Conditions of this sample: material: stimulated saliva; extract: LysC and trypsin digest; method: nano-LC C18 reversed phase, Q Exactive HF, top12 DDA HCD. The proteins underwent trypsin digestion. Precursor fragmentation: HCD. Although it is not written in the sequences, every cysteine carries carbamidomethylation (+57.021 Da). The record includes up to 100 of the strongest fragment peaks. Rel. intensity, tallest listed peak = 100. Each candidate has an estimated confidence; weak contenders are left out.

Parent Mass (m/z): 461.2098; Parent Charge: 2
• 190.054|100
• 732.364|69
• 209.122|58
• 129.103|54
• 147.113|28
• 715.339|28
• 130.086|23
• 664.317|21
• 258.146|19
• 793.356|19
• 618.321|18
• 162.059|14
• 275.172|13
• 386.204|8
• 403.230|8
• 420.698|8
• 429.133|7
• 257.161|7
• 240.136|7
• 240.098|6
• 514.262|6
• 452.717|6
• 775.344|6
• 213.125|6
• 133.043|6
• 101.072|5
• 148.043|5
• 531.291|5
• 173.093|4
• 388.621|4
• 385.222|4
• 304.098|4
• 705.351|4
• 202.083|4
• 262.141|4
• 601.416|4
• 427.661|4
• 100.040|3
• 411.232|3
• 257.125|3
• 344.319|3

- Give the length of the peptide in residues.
  Number of residues: 7.

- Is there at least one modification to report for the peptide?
  Yes. Present: acetylation on the N-terminus and oxidation on M1.

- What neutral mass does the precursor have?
  920.405 Da; that is (m/z − 1.00728) times 2.

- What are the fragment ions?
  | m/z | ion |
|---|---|
| 147.113 | y1 |
| 275.172 | y2 |
| 403.230 | y3 |
| 531.291 | y4 |
| 618.321 | y5 |
| 732.364 | y6 |
| 190.054 | b1 |
| 304.098 | b2 |
| 129.103 | y1-H2O |
| 130.086 | y1-NH3 |
| 257.161 | y2-H2O |
| 258.146 | y2-NH3 |
| 385.222 | y3-H2O |
| 386.204 | y3-NH3 |
| 514.262 | y4-NH3 |
| 715.339 | y6-NH3 |
| 240.098 | b2-CH4SO |
| 162.059 | a1 |
| 202.083 | internal-NS |
| 257.125 | internal-QQ |
| 101.072 | imm(Q) |

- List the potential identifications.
  (+42.01)-M(+15.99)NSQQQK, probability 0.99

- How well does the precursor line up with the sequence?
  m/z calculated: 461.2084. Resulting error: +3.1 ppm.